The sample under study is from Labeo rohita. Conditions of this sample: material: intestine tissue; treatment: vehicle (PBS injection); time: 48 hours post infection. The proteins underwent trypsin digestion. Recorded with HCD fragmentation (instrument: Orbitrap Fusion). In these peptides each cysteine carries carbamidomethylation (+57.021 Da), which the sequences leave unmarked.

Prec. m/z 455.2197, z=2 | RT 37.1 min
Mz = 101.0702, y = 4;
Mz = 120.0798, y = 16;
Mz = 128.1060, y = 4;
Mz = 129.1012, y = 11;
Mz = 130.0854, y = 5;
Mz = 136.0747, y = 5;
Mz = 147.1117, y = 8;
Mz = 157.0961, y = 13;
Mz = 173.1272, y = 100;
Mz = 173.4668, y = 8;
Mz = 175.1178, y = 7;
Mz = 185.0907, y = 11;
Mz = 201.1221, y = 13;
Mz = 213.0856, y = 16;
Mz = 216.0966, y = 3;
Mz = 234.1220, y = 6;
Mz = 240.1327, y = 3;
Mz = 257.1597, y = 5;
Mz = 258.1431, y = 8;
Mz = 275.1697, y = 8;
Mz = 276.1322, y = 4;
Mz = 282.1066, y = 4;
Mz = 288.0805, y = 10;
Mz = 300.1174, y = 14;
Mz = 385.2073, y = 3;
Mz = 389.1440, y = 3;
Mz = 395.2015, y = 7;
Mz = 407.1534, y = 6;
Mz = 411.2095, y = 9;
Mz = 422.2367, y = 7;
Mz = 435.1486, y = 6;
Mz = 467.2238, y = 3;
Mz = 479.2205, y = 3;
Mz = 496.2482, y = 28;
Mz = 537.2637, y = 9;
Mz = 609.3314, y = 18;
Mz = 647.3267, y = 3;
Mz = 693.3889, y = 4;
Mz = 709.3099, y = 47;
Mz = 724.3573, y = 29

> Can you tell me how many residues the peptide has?
Residue count: 8.

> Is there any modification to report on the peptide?
No modifications to list.

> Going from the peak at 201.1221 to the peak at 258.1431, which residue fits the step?
Between the peaks lies a gap of 57.0210, matching glycine (G), for which the residue mass is 57.0215.

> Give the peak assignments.
147.1117 -> y1 +K, 275.1697 -> y2 +Q, 422.2367 -> y3 +F, 537.2637 -> y4 +D, 709.3099 -> y6 +GD, 201.1221 -> b2 +SI, 258.1431 -> b3 +G, 129.1012 -> y1-H2O, 130.0854 -> y1-NH3, 257.1597 -> y2-H2O, 240.1327 -> b3-H2O, 173.1272 -> a2, 276.1322 -> internal-FQ, 288.0805 -> internal-GDD, 435.1486 -> internal-GDDF, 101.0702 -> Q immonium, 120.0798 -> F immonium

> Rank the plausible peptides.
SIGDDFQK, confident, 99%
Probable co-eluting peptide: SPDITGYR, 2+, precursor 454.73. Ions: 175.1178 -> y1, 185.0907 -> b2, 300.1174 -> b3, 395.2015 -> y3, 496.2482 -> y4, 609.3314 -> y5, 724.3573 -> y6